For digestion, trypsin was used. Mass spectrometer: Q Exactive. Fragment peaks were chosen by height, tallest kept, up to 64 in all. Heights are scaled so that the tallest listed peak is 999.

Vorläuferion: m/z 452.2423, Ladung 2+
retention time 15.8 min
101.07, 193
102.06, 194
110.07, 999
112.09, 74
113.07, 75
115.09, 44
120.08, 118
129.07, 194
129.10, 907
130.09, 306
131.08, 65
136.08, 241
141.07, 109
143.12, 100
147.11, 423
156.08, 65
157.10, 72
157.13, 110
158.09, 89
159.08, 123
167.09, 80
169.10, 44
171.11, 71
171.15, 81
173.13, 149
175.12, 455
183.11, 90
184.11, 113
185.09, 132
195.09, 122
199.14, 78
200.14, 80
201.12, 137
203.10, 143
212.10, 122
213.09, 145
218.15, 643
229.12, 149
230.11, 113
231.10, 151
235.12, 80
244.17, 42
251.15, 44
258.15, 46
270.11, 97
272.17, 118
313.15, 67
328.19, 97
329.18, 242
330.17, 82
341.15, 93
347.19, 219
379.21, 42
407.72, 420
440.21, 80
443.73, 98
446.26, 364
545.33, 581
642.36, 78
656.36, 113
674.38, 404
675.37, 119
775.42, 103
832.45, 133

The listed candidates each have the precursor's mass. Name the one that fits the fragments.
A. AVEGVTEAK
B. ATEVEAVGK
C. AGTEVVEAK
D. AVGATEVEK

Result: C, AGTEVVEAK.

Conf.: 99%
Fragment ions: 147.11 (y1), 218.15 (y2), 347.19 (y3), 446.26 (y4), 545.33 (y5), 674.38 (y6), 775.42 (y7), 832.45 (y8), 129.07 (b2), 230.11 (b3), 129.10 (y1-H2O), 130.09 (y1-NH3), 200.14 (y2-H2O), 201.12 (y2-NH3), 329.18 (y3-H2O), 330.17 (y3-NH3), 656.36 (y6-H2O), 379.21 (y7-H2O(2+)), 407.72 (y8-H2O(2+)), 212.10 (b3-H2O), 341.15 (b4-H2O), 440.21 (b5-H2O), 101.07 (a2), 443.73 (parent-NH3(2+)), 131.08 (int GT-CO), 141.07 (int GT-H2O), 159.08 (int GT), 171.15 (int VV-CO), 199.14 (int VV), 203.10 (int TE-CO), 213.09 (int TE-H2O), 229.12 (int EV), 231.10 (int TE), 328.19 (int EVV), 102.06 (Imm-E)